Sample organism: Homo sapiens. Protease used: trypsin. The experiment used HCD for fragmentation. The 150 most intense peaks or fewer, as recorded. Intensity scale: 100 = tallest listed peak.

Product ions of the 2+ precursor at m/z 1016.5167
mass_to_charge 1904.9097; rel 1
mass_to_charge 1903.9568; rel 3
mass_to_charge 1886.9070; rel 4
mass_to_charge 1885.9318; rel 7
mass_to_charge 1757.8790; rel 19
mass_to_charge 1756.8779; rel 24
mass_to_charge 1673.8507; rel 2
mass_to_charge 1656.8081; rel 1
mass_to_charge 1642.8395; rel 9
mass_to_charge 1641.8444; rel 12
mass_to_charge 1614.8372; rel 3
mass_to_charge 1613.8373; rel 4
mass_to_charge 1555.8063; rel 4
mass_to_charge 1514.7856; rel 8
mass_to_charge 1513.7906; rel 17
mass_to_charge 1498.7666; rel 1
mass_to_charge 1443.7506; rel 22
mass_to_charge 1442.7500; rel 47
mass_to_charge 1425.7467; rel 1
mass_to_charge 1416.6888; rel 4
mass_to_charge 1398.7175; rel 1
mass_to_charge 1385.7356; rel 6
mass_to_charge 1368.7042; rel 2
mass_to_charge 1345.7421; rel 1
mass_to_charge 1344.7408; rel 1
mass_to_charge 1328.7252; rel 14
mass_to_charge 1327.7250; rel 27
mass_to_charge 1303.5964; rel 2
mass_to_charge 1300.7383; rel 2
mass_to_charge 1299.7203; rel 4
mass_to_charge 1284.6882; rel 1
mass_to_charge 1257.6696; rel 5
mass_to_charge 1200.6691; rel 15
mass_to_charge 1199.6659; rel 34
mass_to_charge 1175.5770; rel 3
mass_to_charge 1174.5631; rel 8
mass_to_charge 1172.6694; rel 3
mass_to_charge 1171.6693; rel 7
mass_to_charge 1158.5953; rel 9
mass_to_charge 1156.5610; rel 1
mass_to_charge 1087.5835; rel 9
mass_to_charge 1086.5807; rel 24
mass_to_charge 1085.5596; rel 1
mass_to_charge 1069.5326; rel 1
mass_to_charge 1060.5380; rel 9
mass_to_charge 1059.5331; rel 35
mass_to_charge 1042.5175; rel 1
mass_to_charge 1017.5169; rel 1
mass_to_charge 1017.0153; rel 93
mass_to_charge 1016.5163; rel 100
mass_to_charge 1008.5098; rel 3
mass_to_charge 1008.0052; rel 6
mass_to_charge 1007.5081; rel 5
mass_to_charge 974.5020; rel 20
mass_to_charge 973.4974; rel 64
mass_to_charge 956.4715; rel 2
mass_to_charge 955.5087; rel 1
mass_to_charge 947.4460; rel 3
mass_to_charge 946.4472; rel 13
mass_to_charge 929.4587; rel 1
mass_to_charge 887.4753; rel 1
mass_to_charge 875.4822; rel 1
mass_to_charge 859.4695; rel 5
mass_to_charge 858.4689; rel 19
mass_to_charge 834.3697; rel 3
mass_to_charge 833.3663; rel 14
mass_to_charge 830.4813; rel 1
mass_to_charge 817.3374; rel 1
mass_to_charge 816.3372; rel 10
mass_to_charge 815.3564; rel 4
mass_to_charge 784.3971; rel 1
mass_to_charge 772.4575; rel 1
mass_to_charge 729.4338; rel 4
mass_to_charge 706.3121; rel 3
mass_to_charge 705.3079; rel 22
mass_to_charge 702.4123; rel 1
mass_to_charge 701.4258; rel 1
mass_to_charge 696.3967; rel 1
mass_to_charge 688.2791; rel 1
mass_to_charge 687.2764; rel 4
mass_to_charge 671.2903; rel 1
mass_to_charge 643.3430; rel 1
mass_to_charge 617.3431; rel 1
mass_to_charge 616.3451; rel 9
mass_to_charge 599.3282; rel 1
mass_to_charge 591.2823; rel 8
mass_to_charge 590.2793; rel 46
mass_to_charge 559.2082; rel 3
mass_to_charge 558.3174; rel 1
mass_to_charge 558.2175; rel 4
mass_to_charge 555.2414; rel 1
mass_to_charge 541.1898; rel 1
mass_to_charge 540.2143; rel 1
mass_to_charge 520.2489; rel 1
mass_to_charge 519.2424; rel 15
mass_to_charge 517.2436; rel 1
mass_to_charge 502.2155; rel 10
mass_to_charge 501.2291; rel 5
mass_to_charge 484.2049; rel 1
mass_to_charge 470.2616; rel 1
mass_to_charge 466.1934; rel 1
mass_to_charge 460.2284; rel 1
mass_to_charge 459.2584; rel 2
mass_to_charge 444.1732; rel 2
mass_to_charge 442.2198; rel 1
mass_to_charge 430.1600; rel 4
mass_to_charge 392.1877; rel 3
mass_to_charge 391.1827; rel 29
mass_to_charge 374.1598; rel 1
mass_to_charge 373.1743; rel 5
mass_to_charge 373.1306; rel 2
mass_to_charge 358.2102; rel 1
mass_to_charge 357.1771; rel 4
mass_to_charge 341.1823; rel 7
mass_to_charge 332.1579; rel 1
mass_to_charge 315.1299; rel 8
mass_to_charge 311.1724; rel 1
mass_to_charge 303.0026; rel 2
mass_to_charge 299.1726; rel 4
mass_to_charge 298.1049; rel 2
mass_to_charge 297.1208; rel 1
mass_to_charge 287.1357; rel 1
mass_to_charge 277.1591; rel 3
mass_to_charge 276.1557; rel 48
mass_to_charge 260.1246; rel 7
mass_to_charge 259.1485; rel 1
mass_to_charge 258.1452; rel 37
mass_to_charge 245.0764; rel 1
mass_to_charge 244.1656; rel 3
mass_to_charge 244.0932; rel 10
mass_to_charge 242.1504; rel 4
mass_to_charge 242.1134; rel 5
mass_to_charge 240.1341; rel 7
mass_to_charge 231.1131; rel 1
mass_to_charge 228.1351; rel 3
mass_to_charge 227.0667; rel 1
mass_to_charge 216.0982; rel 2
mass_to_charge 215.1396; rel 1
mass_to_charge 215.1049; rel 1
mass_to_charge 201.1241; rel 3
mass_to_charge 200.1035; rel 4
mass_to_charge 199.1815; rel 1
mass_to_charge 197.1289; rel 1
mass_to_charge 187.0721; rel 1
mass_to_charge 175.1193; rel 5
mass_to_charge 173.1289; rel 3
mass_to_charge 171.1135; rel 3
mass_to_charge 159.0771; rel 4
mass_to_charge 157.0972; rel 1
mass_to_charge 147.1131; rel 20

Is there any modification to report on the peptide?
No, none to report.

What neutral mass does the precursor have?
Applying (m/z − 1.00728) × 2 yields 2031.019 Da.

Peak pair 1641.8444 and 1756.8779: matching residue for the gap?
A gap of 115.0335 fits aspartate (D), residue mass 115.0269.

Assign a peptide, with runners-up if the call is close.
SATVTRLEDLLQDAQDEK, probability 0.99

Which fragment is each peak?
147.11 → y1
159.08 → b2
173.13 → internal-TV-CO
187.07 → internal-DA
200.10 → internal-AQ
201.12 → internal-TV
216.10 → internal-QD-CO
227.07 → internal-ED-H2O
242.11 → b3-H2O
242.15 → internal-LQ
244.09 → internal-QD
245.08 → internal-ED
258.15 → y2-H2O
259.15 → y2-H2O isotope
260.12 → b3
276.16 → y2
277.16 → y2 isotope
315.13 → internal-QDA
341.18 → b4-H2O
357.18 → internal-LQD
373.17 → y3-H2O
374.16 → y3-NH3
391.18 → y3
392.19 → y3 isotope
430.16 → internal-DAQD
444.17 → internal-AQDE
470.26 → internal-DLLQ
501.23 → y4-H2O
502.22 → y4-NH3
519.24 → y4
520.25 → y4 isotope
590.28 → y5
591.28 → y5 isotope
616.35 → b6
617.34 → b6 isotope
705.31 → y6
706.31 → y6 isotope
729.43 → b7
815.36 → y7-H2O
816.34 → y7-NH3
817.34 → y7-NH3 isotope
833.37 → y7
834.37 → y7 isotope
858.47 → b8
859.47 → b8 isotope
946.45 → y8
947.45 → y8 isotope
956.47 → b9-NH3
973.50 → b9
974.50 → b9 isotope
1007.51 → parent-H2O(2+)
1008.01 → parent-NH3(2+)
1008.51 → parent-NH3(2+) isotope
1016.52 → parent(2+)
1017.02 → parent(2+) isotope
1017.52 → parent(2+) 2nd isotope
1042.52 → y9-NH3
1059.53 → y9
1060.54 → y9 isotope
1086.58 → b10
1087.58 → b10 isotope
1156.56 → y10-H2O
1171.67 → a11
1172.67 → a11 isotope
1174.56 → y10
1199.67 → b11
1200.67 → b11 isotope
1303.60 → y11
1327.73 → b12
1328.73 → b12 isotope
1416.69 → y12
1442.75 → b13
1443.75 → b13 isotope
1513.79 → b14
1514.79 → b14 isotope
1641.84 → b15
1642.84 → b15 isotope
1656.81 → y14-NH3
1673.85 → y14
1756.88 → b16
1757.88 → b16 isotope
1885.93 → b17

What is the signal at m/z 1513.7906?
At m/z 1513.7906 the ion is b14, which denotes the first 14 residues (SATVTRLEDLLQDA), charge 1+.

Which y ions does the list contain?
y1, y2, y3, y4, y5, y6, y7, y8, y9, y10, y11, y12 and y14.